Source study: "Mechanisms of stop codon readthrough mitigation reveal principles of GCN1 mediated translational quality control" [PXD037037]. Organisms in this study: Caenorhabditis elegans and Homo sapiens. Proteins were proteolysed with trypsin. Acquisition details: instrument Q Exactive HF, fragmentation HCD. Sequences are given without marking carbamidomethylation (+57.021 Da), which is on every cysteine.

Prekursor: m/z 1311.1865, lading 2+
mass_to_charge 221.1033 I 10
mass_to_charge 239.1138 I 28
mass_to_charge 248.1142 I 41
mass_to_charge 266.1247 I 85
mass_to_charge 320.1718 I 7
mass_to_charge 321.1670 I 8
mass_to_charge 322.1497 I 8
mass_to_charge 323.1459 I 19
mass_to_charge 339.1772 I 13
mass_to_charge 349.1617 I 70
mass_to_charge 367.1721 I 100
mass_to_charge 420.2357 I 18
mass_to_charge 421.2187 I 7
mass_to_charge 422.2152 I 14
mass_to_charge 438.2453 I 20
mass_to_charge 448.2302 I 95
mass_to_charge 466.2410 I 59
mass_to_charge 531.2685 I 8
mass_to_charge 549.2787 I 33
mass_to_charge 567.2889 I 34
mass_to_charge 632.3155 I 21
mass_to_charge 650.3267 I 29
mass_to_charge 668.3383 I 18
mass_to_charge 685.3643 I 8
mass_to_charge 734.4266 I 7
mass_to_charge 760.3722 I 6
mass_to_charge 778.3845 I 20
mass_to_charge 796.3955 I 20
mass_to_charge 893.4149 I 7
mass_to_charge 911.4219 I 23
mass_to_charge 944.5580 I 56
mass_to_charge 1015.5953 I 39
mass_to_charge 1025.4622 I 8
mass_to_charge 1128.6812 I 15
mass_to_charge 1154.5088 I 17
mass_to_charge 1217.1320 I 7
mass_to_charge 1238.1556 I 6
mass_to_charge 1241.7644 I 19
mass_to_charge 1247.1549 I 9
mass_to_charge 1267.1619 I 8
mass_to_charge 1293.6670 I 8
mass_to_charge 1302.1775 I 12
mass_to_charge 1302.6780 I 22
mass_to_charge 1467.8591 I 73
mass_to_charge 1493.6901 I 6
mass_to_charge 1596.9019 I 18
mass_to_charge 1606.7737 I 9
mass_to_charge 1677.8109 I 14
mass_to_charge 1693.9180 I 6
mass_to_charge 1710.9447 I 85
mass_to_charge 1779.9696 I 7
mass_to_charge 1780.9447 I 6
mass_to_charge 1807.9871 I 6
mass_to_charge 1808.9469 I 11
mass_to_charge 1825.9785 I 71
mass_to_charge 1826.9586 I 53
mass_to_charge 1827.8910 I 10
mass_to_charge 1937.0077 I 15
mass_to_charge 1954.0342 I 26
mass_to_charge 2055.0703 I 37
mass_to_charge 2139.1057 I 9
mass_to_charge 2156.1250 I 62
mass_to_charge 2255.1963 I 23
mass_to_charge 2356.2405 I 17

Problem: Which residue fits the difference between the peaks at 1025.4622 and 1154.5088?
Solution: The two peaks differ by 129.0466; this matches glutamate (E), residue mass 129.0426.

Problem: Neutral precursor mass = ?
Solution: (m/z − 1.00728) × 2 = 2620.358 Da.

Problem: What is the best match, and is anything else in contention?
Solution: GAHTVTTQN[+0.9840]NEPELLAPLRFEIVA
Probability correct: 99%
Also possible: none

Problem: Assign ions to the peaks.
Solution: {"367.1721": "b4", "448.2302": "b5-H2O", "266.1247": "b3", "1710.9447": "y15", "1467.8591": "y13", "1825.9785": "y16", "349.1617": "b4-H2O", "2156.1250": "y19", "466.2410": "b5", "944.5580": "y8", "248.1142": "b3-H2O", "1015.5953": "y9", "2055.0703": "y18", "567.2889": "b6", "549.2787": "b6-H2O", "650.3267": "b7-H2O", "239.1138": "internal HT", "1954.0342": "y17", "2255.1963": "y20", "911.4219": "b9", "1302.6780": "precursor-NH3++", "438.2453": "a5", "778.3845": "b8-H2O", "796.3955": "b8", "1241.7644": "y11", "1596.9019": "y14", "668.3383": "b7", "2356.2405": "y21", "1154.5088": "b11", "1128.6812": "y10", "1937.0077": "y17-NH3", "1677.8109": "b16", "339.1772": "a4", "1302.1775": "precursor-H2O++", "1808.9469": "y16-NH3", "221.1033": "internal HT-H2O", "1606.7737": "b15", "1247.1549": "y22++", "2139.1057": "y19-NH3", "1025.4622": "b10", "1217.1320": "b22++", "893.4149": "b9-H2O", "734.4266": "y6", "1238.1556": "y22-H2O++", "1693.9180": "y15-NH3", "1493.6901": "b14"}